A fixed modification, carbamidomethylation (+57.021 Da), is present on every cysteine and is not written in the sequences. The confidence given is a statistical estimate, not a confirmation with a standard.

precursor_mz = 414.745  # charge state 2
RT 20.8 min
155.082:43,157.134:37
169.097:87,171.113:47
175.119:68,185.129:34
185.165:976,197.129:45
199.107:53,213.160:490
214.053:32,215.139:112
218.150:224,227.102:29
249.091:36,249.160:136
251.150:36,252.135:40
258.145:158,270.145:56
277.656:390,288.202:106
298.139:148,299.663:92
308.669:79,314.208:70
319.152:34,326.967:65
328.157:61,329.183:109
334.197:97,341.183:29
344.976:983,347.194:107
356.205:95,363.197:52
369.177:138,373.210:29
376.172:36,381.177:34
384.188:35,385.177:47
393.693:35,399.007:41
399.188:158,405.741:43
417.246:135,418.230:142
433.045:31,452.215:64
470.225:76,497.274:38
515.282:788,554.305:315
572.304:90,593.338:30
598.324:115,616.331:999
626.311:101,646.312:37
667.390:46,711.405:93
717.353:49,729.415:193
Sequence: VLTPAEAK (99%)
Mods: none; Elemental formula: C37H65N9O12; Intensity explained: 62%; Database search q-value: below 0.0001; Protein: Orotidine 5'-phosphate decarboxylase (pyrF, O67520); Taxon: Aquifex aeolicus; Measured neutral mass: 827.475 Da
Ion assignments: 218.15 (y2) | 347.19 (y3) | 418.23 (y4) | 515.28 (y5) | 258.15 (y5++) | 616.33 (y6) | 308.67 (y6++) | 729.42 (y7) | 213.16 (b2) | 314.21 (b3) | 329.18 (y3-H2O) | 497.27 (y5-H2O) | 598.32 (y6-H2O) | 299.66 (y6-H2O++) | 711.41 (y7-H2O) | 356.21 (y7-H2O++) | 185.17 (a2) | 405.74 (p-H2O++) | 169.10 (int. PA) | 171.11 (int. TP-CO) | 197.13 (int. LT-H2O) | 199.11 (int. TP) | 215.14 (int. LT) | 252.14 (int. TPA-H2O) | 270.15 (int. TPA) | 298.14 (int. PAE) | 369.18 (int. PAEA) | 399.19 (int. TPAE)

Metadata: This sample is of Aquifex aeolicus origin. Sample conditions: strain: VF5; material: cells; medium: SME mineral medium with thiosulfate under H2/CO2; time: late exponential phase; extract: total protein extract (5% SDS), S-Trap digestion. Enzyme: trypsin. Setup: Q Exactive, HCD.